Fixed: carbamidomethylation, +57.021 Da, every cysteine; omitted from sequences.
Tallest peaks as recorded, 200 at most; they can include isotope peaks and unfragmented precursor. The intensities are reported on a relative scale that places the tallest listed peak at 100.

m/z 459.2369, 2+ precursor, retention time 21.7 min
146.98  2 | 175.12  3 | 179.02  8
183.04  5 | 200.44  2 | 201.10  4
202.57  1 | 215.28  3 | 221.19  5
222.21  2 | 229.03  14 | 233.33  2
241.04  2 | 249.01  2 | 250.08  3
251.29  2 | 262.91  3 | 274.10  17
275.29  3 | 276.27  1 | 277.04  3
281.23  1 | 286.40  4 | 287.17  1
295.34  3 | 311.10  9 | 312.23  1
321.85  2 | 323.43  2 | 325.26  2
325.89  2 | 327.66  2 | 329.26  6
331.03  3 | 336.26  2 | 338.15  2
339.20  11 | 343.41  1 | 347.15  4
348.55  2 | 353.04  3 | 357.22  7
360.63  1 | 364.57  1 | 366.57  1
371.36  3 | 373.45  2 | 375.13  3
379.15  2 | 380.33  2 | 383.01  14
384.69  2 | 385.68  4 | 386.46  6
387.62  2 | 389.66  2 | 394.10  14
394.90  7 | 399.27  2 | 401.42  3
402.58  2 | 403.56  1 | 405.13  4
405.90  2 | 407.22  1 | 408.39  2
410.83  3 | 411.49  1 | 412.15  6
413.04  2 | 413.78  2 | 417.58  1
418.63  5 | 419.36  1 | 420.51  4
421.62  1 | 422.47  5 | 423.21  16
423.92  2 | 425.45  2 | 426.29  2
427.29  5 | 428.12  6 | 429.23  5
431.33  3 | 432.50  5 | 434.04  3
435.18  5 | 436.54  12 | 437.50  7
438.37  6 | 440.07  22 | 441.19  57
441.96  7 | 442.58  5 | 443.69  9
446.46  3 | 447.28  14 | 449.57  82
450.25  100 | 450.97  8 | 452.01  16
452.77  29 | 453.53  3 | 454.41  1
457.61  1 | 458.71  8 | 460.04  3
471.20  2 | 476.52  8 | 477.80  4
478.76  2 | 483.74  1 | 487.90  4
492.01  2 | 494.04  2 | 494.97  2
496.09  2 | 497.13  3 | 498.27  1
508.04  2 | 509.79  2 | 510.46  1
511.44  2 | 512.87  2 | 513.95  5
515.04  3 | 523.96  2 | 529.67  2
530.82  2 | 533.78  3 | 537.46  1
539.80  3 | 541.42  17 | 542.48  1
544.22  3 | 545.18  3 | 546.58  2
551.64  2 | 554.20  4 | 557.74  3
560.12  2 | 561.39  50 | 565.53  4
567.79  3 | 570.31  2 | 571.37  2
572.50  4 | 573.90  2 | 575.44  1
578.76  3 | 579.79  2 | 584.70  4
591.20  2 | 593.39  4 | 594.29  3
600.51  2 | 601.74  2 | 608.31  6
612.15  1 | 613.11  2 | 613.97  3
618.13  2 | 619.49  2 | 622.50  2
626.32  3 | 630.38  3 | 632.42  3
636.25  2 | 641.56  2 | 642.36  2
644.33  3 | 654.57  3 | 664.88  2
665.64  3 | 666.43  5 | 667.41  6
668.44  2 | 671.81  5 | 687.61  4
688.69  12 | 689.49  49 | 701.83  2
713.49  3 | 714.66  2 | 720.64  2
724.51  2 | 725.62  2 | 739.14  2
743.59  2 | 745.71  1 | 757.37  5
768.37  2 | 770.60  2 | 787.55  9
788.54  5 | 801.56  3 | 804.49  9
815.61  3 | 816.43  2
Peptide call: IDGATGEVR [0.99]
Modified residues: none
Elemental formula: C37H64N12O15
Monoisotopic mass: 916.4614 Da
Precursor error: -2.4 ppm
Matched intensity: 26%
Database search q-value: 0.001
Taxon: Rhizobium johnstonii
Identified fragments: y1 at 175.12; y2 at 274.10; y5 at 561.39; y6 at 632.42; y7 at 689.49; y8 at 804.49; b2 at 229.03; b4 at 357.22; b7 at 644.33; y8-NH3 at 787.55; b4-H2O at 339.20; precursor-H2O++ at 450.25; y8-NH3 isotope at 788.54

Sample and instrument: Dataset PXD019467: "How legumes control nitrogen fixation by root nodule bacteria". Sample source (organism): Rhizobium johnstonii 3841. Conditions of this sample: strain: 3841; material: bacterial cells (nodule bacteroids mixed with free-living cells); mix: unlabelled pea nodule bacteroids vs 15N-labelled free-living cells (AMS with succinate). Cleavage enzyme: trypsin. These are CID spectra acquired on LTQ Orbitrap. MS2 resolution: low (0.5 m/z tolerance).